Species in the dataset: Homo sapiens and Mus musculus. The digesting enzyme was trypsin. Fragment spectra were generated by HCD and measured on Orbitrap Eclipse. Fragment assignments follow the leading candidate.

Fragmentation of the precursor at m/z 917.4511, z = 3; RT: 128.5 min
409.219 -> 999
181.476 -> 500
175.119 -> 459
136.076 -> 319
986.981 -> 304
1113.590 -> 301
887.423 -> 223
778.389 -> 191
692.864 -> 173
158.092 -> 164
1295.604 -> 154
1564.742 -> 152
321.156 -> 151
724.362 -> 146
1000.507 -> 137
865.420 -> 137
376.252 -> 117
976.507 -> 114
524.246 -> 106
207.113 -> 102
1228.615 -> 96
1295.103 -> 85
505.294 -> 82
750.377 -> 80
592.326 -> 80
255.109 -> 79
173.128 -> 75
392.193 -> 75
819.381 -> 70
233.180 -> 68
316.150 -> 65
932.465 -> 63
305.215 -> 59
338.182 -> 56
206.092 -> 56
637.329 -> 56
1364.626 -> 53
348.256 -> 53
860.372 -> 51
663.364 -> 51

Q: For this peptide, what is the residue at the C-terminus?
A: That is arginine (R).

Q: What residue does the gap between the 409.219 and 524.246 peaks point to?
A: For a gap of 115.027, the match is aspartate (D), with residue mass 115.027.

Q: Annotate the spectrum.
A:
ion	m/z
imm. Y	136.076
y1-NH3	158.092
y1	175.119
cleaved tag	305.215
internal DSL	316.150
y2-NH3	321.156
y2	338.182
a1	348.256
b1	376.252
y3-NH3	392.193
y3	409.219
b2	505.294
y4	524.246
b3	592.326
y5	637.329
b4	663.364
y11 2+	692.864
y6	724.362
y12 2+	750.377
b5	778.389
b13 2+	819.381
b6	865.420
y7	887.423
b15 2+	932.465
y17 2+	986.981
y8	1000.507
y9	1113.590
y10	1228.615

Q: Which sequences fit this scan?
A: [TMTpro]-AESADSLGSEDRDLLYSIDAYR [high, 99%]

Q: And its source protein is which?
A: Anillin (Anln, Q8K298, Mus musculus), residues 651 to 672.

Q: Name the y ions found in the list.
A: y1, y2, y3, y4, y5, y6, y7, y8, y9, y10, y11, y12 and y17.

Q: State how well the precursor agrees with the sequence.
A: m/z (calc) = 917.4529; error = -1.9 ppm.